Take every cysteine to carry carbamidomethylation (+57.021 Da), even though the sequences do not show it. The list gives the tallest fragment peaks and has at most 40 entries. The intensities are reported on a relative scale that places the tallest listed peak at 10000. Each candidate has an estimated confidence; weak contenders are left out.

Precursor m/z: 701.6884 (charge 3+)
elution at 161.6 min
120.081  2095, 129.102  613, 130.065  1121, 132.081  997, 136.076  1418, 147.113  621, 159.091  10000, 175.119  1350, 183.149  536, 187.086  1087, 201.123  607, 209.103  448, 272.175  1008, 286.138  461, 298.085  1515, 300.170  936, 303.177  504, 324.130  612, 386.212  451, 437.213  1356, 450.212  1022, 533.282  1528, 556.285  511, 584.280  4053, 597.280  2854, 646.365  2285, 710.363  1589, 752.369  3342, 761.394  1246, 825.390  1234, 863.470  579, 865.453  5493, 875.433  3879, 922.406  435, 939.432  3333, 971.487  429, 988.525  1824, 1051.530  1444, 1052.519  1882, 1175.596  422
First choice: AHDLFPALWLNDLFM(ox)QR
Est. probability: 0.99
Mods: oxidation on M15
Elemental formula: C98H143N25O25S
Mass error: +1.2 ppm
Intensity explained: 84%
Cleavages seen: 14 of 16
Annotation: {"y1 +R": 175.119, "y2 +Q": 303.177, "y3 +M(ox)": 450.212, "y4 +F": 597.280, "y5 +L": 710.363, "y6 +D": 825.390, "y7 +N": 939.432, "y8 +L": 1052.519, "b2 +AH": 209.103, "b3 +D": 324.130, "b4 +L": 437.213, "b5 +F": 584.280, "b7 +PA": 752.369, "b8 +L": 865.453, "b9 +W": 1051.530, "y3-CH4SO": 386.212, "y4-CH4SO": 533.282, "y5-CH4SO": 646.365, "y6-CH4SO": 761.394, "y7-CH4SO": 875.433, "y7-NH3": 922.406, "y8-CH4SO": 988.525, "a5": 556.285, "internal-LW-CO": 272.175, "internal-LW": 300.170, "F immonium": 120.081, "W immonium": 159.091}

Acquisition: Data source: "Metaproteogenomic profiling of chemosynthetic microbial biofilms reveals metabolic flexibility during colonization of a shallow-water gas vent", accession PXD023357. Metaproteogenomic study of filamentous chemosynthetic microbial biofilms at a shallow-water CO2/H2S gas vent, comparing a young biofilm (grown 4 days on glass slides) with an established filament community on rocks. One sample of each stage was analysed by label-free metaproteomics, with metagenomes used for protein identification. Experimental condition: organism: microbial mat metagenome (Epsilon- and Gammaproteobacteria); material: filamentous microbial biofilm; setting: shallow-water marine gas vent, about 3 m depth; extract: total protein, Laemmli buffer and urea, in-gel trypsin digest; method: label-free nanoLC-MS/MS, C18, Q Exactive HF, data-dependent acquisition. Digestion of the proteins employed trypsin.